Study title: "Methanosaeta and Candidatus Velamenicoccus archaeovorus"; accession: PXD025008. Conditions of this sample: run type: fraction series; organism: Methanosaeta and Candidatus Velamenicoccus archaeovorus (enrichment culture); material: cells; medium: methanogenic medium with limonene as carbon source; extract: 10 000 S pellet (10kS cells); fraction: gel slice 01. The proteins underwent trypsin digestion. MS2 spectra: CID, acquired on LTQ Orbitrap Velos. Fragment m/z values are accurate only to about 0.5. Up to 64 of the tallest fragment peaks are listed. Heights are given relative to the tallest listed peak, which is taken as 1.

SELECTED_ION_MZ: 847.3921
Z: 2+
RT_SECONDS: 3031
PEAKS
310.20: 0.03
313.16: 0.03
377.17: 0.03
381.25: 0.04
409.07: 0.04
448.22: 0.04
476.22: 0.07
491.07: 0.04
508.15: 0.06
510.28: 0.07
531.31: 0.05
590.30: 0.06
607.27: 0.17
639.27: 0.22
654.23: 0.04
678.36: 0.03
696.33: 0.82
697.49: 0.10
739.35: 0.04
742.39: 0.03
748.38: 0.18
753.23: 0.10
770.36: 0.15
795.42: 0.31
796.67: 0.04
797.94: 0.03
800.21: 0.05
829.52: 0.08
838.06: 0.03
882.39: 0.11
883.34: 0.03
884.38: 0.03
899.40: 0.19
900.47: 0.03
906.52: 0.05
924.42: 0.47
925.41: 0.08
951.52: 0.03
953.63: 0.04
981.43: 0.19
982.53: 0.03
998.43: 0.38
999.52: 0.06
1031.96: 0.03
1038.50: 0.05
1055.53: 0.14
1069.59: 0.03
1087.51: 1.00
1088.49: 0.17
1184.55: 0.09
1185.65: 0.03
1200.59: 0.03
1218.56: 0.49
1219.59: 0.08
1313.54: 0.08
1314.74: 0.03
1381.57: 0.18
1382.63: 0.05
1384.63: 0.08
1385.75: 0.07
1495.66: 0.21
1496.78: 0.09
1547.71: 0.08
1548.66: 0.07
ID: VVNYMYEVGEEAYK
Chance of being right: 0.99
Not ruled out: n/a
Modifications: none; Error: -0.5 ppm; Cleavages seen: 13 of 13; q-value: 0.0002; Observed mass: 1692.770 Da; Order not shown by the fragments: none
What each peak is: 310.20 y2; 313.16 b3; 381.25 y3; 448.22 a4; 476.22 b4; 510.28 y4; 590.30 b5-NH3; 607.27 b5; 639.27 y5; 678.36 y6-H2O; 696.33 y6; 697.49 y6 M+1; 739.35 y12-H2O++; 742.39 a6; 748.38 y12++; 753.23 b6-NH3; 770.36 b6; 795.42 y7; 797.94 y13++; 882.39 b7-NH3; 883.34 b7-NH3 M+1; 899.40 b7; 900.47 b7 M+1; 906.52 y8-H2O; 924.42 y8; 925.41 y8 M+1; 981.43 b8-NH3; 982.53 b8-NH3 M+1; 998.43 b8; 999.52 b8 M+1; 1038.50 b9-NH3; 1055.53 b9; 1069.59 y9-H2O; 1087.51 y9; 1088.49 y9 M+1; 1184.55 b10; 1185.65 b10 M+1; 1200.59 y10-H2O; 1218.56 y10; 1219.59 y10 M+1; 1313.54 b11; 1381.57 y11; 1382.63 y11 M+1; 1384.63 b12; 1385.75 b12 M+1; 1495.66 y12; 1496.78 y12 M+1; 1547.71 b13; 1548.66 b13 M+1